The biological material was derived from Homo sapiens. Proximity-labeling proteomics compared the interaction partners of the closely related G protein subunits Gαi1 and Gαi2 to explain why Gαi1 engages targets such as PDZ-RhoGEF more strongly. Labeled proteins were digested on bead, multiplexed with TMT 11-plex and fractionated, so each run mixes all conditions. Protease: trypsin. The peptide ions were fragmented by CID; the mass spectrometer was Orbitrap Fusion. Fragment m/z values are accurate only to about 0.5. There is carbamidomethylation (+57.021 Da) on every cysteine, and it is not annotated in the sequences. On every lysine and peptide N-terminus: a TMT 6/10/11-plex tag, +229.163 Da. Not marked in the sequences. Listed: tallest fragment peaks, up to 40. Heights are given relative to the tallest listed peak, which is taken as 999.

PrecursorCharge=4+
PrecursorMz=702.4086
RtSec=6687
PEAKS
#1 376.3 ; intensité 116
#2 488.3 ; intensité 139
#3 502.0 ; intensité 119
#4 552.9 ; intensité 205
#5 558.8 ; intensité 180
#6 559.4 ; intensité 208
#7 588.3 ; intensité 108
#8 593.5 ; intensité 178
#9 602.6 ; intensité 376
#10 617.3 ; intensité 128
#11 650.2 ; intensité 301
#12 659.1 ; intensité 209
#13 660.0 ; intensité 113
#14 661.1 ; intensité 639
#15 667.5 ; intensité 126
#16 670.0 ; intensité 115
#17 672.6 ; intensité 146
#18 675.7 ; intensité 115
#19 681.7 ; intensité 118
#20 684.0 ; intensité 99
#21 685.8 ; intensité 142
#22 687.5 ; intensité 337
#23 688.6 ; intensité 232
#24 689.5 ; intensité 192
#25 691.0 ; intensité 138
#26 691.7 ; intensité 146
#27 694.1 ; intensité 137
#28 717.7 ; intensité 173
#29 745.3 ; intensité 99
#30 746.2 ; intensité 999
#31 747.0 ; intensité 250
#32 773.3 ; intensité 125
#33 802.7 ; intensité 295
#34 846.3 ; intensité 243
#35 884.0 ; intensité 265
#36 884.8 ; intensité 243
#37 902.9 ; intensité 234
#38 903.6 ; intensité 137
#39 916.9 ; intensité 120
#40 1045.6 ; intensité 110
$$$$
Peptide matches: {"RTTEATLNSLGISEELKEK": "almost certain"}
Molecular formula: C113[13C]12H215N28[15N]3O40; Mass error: -0.1 ppm; Share of listed intensity explained: 58%; Protein: Tyrosine-protein kinase receptor UFO (AXL, P30530); Organism: Homo sapiens; Neutral mass: 2805.605 Da
Identified fragments:
- y1, 376.3
- y5++, 552.9
- y6++, 617.3
- y7++, 661.1
- y9++, 746.2
- y10++, 802.7
- y11++, 846.3
- y12++, 902.9
- y15++, 1045.6
- b3, 588.3
- b7++, 502.0
- b10++, 659.1
- b11++, 687.5
- b15++, 916.9
- b9-H2O++, 593.5
- b10-H2O++, 650.2
- y2-NH3 or y4++, 488.3
- b9++ or y12+++, 602.6